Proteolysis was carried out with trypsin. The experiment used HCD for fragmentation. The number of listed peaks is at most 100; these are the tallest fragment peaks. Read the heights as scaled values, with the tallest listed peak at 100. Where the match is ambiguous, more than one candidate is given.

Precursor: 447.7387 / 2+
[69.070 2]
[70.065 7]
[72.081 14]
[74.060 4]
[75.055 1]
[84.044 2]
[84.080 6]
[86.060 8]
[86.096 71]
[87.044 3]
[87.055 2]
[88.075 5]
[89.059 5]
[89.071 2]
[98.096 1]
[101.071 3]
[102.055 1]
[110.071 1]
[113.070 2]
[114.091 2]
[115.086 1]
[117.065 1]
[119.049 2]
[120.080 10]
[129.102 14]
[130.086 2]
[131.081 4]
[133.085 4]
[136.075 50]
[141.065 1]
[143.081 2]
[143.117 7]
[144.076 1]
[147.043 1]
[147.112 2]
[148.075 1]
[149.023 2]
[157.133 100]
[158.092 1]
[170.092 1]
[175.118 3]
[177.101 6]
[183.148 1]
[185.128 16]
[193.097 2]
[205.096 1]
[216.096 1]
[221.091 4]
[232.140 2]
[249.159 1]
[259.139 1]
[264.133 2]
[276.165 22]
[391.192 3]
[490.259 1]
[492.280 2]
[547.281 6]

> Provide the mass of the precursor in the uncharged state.
893.463 Da = 2 × (m/z − 1.00728).

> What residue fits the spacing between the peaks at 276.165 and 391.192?
Observed 115.027, residue mass 115.027, matched to aspartate (D).

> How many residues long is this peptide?
8 residues.

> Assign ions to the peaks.
175.118 [y1]; 276.165 [y2]; 391.192 [y3]; 490.259 [y4]; 547.281 [y5]; 185.128 [b2]; 158.092 [y1-NH3]; 259.139 [y2-NH3]; 157.133 [a2]; 193.097 [internal YG-CO]; 221.091 [internal YG]; 72.081 [immonium V]; 74.060 [immonium T]; 86.096 [immonium L/I]; 136.075 [immonium Y]

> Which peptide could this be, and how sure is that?
#1 AIYGVDTR - high

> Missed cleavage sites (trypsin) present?
Zero missed sites.

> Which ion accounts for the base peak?
The identity of the m/z 157.133 peak is a2: the first 2 residues (AI), charge 1+, minus CO.